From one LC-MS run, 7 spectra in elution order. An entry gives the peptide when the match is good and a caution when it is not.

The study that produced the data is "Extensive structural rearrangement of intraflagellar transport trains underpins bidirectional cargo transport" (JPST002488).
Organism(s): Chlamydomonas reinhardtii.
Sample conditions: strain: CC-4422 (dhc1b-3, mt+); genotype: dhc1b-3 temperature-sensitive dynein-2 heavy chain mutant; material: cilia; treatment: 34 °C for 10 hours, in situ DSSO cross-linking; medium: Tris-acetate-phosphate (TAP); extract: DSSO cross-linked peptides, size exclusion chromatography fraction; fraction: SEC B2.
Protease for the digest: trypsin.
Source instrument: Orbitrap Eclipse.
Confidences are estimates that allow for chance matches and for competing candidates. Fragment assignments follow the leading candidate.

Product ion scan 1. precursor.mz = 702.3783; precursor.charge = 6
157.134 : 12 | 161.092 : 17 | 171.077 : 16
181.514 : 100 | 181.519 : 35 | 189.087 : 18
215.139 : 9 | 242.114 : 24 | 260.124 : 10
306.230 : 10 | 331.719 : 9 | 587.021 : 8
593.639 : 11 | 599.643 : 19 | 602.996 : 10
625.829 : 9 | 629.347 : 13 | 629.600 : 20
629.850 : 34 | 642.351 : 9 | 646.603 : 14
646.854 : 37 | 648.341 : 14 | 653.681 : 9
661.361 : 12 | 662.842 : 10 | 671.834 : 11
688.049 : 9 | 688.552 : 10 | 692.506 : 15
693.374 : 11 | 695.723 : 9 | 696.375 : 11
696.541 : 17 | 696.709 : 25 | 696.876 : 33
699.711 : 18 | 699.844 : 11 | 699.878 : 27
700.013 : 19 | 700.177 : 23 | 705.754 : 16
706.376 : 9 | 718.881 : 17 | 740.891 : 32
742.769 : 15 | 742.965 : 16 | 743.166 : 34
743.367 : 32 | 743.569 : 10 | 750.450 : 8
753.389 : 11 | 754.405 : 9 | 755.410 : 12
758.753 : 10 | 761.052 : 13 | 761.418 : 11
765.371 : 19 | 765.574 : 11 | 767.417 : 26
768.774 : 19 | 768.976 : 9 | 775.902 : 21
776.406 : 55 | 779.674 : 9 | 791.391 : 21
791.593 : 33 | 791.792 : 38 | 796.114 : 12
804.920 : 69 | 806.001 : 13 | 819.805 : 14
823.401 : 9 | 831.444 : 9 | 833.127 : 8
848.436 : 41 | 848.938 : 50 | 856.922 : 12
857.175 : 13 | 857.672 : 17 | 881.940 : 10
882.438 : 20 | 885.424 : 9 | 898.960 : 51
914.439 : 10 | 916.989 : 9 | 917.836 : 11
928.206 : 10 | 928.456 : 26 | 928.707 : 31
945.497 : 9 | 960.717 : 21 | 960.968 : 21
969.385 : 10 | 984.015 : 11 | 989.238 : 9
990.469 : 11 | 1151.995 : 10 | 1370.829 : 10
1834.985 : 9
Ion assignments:
157.134 a(2)
242.114 int TTG-H2O
260.124 int TTG
599.643 y(17)^3
646.854 y(11)^2
718.881 b(13)^2
740.891 y(13)^2
754.405 y(6)
767.417 b(22)^3
775.902 b(14)^2
776.406 y(14)^2
804.920 y(15)^2
848.436 y(16)^2
848.938 y(16)^2+i
898.960 y(17)^2
916.989 b(17)^2
984.015 y(19)^2
Best match: LAHGELKETTGWLNPGKPVTIGITSGASTPDRAVEEVLHK (prob. 90%)

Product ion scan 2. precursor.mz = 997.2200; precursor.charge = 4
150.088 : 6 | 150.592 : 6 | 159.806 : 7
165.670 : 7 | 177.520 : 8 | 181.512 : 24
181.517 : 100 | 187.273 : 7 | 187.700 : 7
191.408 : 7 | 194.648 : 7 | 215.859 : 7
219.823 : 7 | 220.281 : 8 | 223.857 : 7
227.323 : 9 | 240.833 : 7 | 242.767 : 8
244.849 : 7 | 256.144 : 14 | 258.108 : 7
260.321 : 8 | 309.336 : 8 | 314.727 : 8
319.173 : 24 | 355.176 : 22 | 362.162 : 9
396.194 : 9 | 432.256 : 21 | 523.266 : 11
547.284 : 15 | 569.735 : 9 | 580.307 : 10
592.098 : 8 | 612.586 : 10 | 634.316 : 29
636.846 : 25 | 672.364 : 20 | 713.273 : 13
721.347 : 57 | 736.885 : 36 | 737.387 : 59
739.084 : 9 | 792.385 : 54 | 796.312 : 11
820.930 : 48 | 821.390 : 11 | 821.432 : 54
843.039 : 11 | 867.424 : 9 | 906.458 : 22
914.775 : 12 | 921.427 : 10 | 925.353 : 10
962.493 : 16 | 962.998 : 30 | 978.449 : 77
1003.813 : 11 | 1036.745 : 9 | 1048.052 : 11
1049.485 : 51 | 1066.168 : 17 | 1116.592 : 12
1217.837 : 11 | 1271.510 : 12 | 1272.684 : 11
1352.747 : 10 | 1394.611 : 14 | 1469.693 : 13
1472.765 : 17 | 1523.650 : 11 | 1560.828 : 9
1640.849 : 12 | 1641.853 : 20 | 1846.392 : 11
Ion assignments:
258.108 int EAG
319.173 y(3)
355.176 int APW
432.256 y(4)
523.266 int PAPWA
547.284 y(5)
634.316 y(6)
636.846 b(12)^2
672.364 b(13)^2
721.347 y(7)
736.885 b(14)^2
737.387 b(14)^2+i
792.385 y(8)
820.930 b(16)^2
821.432 b(16)^2+i
906.458 b(8)
921.427 y(9)
962.493 b(18)^2
962.998 b(18)^2+i
978.449 y(10)
1049.485 y(11)
1116.592 b(10)
1272.684 b(12)
1394.611 y(14)
1472.765 b(14)
1523.650 y(15)
1640.849 b(16)
1641.853 b(16)+i
Best match: THQAFAHLPLGVAEPAPWAPAGGDAEDTEAGEASSDLGSR (prob. 90%)

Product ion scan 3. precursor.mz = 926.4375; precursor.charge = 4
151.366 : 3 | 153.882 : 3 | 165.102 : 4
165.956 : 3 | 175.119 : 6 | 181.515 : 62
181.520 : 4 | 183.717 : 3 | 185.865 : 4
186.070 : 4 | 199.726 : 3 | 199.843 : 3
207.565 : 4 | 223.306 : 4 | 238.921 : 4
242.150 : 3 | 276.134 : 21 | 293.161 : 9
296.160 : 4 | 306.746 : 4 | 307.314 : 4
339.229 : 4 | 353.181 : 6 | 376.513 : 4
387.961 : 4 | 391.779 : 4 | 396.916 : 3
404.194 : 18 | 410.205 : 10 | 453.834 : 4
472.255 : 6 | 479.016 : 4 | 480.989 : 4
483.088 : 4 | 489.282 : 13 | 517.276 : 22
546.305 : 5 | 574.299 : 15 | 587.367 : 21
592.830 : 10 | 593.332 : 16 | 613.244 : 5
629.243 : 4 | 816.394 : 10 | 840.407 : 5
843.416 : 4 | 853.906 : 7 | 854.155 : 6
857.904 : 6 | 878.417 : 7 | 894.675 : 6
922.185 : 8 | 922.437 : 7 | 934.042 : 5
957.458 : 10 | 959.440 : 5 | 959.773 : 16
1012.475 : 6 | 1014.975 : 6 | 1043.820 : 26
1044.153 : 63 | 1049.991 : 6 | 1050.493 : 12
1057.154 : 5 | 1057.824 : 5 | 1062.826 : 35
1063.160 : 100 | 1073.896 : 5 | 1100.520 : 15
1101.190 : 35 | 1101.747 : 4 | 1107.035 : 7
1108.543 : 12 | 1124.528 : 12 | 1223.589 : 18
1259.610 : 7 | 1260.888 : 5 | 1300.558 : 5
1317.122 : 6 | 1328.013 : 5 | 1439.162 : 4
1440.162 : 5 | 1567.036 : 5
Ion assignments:
175.119 y(1)
276.134 b(3)
404.194 b(4)
489.282 a(5)
517.276 b(5)
546.305 a(6)
574.299 b(6)
587.367 y(4)
592.830 y(10)^2
613.244 int PGVDED
922.185 precursor-NH3^4
922.437 precursor-NH3^4+i
959.440 y(28)^3
959.773 y(28)^3+i
1043.820 y(31)^3
1044.153 y(31)^3+i
1049.991 y(21)^2
1050.493 y(21)^2+i
1062.826 y(32)^3
1063.160 y(32)^3+i
1100.520 y(33)^3
1223.589 y(24)^2
Best match: AGFQLGPGVDEDAPHLADC[Carbamidomethyl]GGGGAGPDGRAPTDWLLR (prob. 90%)

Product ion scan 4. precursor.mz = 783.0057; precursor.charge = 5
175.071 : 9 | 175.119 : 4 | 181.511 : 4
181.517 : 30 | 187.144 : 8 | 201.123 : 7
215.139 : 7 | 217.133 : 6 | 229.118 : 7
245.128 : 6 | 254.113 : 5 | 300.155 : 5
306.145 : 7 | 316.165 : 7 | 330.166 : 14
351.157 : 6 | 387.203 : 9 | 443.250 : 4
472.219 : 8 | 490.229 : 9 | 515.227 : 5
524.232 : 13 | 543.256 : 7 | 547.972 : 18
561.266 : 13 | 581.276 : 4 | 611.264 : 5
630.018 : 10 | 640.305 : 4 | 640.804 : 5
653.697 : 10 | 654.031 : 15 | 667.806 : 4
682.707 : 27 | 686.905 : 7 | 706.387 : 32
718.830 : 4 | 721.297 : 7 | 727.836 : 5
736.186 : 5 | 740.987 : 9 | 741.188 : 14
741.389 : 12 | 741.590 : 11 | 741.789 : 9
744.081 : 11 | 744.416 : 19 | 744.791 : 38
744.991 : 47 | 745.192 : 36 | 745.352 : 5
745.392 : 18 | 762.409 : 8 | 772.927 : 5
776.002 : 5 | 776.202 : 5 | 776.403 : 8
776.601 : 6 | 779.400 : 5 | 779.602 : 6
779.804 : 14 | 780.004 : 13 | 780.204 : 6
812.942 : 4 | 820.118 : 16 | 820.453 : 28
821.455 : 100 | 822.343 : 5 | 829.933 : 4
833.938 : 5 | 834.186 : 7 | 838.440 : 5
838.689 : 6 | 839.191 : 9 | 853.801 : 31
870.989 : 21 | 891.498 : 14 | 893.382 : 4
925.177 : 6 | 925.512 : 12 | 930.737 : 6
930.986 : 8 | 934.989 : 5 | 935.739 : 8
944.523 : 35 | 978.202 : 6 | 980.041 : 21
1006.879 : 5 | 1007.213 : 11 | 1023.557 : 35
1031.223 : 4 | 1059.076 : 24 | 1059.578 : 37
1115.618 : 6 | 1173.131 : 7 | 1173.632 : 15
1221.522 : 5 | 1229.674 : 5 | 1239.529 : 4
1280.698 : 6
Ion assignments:
175.071 b(2)
175.119 y(1)
187.144 int TL-CO
201.123 int LD-CO
215.139 int TL
217.133 int PF-CO
229.118 int LD
245.128 int PF
254.113 b(3)-H2O
300.155 int DLA
306.145 int SAF
316.165 int PFA
330.166 int TLD
387.203 int PFAA
443.250 int LTLD
472.219 b(5)-H2O
490.229 b(5)
543.256 b(6)-H2O
547.972 y(15)^3
561.266 b(6)
630.018 y(17)^3
653.697 y(18)^3
654.031 y(18)^3+i
682.707 y(19)^3
686.905 y(12)^2
706.387 y(20)^3
721.297 b(7)
744.081 y(21)^3
744.416 y(13)^2
762.409 y(7)
772.927 y(14)^2
779.400 precursor-H2O^5
779.602 precursor-NH3^5
779.804 precursor-NH3^5+i
780.004 precursor-NH3^5+2i
780.204 precursor-NH3^5+3i
812.942 y(15)-NH3^2
820.118 y(23)^3
820.453 y(23)^3+i
821.455 y(15)^2
822.343 b(8)
853.801 y(24)^3
870.989 y(16)^2
891.498 y(25)^3
893.382 b(9)
925.177 y(26)^3
925.512 y(26)^3+i
944.523 y(17)^2
980.041 y(18)^2
1006.879 y(29)^3
1007.213 y(29)^3+i
1023.557 y(19)^2
1059.076 y(20)^2
1059.578 y(20)^2+i
1115.618 y(21)^2
1173.131 y(22)^2
1173.632 y(22)^2+i
1221.522 b(13)-H2O
1229.674 y(23)^2
1239.529 b(13)
Best match: SSPFAAC[Carbamidomethyl]TASGTTLTLDLASAFVPGDRLNVKSTNTALR (prob. 99%)

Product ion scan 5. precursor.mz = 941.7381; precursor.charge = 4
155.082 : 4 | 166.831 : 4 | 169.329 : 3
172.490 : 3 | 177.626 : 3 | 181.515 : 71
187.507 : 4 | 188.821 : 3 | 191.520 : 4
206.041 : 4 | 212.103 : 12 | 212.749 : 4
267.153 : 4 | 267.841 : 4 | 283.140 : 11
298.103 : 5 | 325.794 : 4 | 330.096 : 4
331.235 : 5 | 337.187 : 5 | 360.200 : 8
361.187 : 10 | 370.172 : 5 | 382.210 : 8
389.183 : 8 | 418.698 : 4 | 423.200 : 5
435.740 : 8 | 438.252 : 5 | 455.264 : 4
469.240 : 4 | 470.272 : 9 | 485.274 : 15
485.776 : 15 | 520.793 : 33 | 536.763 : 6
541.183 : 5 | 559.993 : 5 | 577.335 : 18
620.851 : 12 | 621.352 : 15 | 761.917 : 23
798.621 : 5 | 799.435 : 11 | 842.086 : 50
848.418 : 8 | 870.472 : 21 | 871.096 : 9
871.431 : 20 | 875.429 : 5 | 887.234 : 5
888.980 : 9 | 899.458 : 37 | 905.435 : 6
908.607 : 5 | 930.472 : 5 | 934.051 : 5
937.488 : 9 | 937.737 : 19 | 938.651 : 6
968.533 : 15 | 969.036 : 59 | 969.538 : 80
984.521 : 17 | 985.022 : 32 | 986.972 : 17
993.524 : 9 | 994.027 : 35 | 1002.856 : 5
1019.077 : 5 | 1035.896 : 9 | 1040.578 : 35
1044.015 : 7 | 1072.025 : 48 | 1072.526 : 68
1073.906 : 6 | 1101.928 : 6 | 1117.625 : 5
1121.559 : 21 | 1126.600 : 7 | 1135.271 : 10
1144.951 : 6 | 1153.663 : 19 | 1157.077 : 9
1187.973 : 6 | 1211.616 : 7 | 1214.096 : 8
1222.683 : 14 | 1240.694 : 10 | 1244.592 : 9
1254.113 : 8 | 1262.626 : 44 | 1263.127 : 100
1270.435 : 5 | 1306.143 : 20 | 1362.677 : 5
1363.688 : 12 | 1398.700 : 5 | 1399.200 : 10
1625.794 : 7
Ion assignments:
283.140 int PNA
361.187 a(4)
370.172 int SPNA
382.210 int PNAV
389.183 b(4)
799.435 b(8)
842.086 y(23)^3
848.418 y(15)^2
870.472 b(9)
871.096 y(24)^3
871.431 y(24)^3+i
899.458 y(8)
905.435 y(16)^2
937.488 precursor-NH3^4
937.737 precursor-NH3^4+i
969.538 b(10)
986.972 y(17)^2
1040.578 b(11)
1072.025 y(19)^2
1072.526 y(19)^2+i
1121.559 y(20)^2
1153.663 b(12)
1157.077 y(21)^2
1214.096 y(22)^2
1222.683 b(13)-H2O
1240.694 b(13)
1254.113 y(23)-NH3^2
1262.626 y(23)^2
1263.127 y(23)^2+i
1306.143 y(24)^2
1362.677 y(25)^2
1363.688 y(12)-NH3
Best match: APGYPSLLAVALSPNAVGIYNEEGRPLDPNNEANIK (prob. 90%)

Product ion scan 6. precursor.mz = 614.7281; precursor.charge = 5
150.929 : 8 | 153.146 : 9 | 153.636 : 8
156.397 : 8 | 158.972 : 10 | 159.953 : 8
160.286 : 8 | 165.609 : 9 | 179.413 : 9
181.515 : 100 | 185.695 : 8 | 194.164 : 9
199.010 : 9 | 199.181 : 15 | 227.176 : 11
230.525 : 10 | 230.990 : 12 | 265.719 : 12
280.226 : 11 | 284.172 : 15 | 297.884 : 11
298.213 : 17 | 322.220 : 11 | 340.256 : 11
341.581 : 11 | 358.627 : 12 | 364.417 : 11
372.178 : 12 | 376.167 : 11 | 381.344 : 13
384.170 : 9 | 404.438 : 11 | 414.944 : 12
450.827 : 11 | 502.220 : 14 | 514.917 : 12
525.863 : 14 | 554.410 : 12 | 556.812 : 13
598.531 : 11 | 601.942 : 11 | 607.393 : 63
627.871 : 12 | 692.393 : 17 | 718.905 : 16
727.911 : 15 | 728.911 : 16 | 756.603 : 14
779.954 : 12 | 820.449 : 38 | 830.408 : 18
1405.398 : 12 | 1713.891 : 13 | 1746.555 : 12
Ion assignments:
199.181 a(2)
227.176 b(2)
284.172 y(2)
298.213 b(3)
607.393 y(5)
830.408 b(8)
Best match: LLAVESC[Carbamidomethyl]GAFAQALGQAEATTM[Oxidation]LLPIIHK (prob. 60%)

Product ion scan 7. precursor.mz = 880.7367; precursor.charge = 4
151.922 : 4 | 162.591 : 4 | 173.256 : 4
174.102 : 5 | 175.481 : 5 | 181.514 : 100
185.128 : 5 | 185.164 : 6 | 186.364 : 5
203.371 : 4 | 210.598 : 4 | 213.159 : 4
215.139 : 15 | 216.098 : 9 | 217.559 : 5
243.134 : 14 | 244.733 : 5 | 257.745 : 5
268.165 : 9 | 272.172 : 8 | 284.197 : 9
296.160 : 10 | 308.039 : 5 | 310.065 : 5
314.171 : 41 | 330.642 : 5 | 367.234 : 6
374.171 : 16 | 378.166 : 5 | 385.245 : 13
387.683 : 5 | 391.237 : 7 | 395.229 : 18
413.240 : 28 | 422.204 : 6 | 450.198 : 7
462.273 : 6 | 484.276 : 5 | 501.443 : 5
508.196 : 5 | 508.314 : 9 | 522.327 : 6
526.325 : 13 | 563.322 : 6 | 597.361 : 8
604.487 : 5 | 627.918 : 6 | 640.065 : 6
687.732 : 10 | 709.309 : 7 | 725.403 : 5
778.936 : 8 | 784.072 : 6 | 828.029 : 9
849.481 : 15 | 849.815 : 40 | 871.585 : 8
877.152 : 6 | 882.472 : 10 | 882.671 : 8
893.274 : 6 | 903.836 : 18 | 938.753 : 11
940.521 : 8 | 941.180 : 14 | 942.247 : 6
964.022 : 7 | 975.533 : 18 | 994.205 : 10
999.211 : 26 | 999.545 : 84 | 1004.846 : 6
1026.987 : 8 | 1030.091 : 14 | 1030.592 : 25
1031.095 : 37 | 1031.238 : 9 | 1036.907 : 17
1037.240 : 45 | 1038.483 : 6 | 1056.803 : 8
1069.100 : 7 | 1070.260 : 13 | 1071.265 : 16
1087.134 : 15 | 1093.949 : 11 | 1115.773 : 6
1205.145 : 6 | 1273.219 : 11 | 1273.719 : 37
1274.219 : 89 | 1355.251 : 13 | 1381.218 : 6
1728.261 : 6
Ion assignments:
215.139 a(2)
243.134 b(2)
296.160 b(3)-H2O
314.171 b(3)
385.245 a(4)
391.237 y(3)
395.229 b(4)-H2O
413.240 b(4)
462.273 y(4)
508.314 b(5)-H2O
526.325 b(5)
597.361 b(6)
1030.091 y(18)^2
1030.592 y(18)^2+i
1031.095 y(18)^2+2i
1273.219 y(22)^2
Best match: ELAVIASQYPFEIPTFKPLRLTFPEGIAMLK (prob. 90%)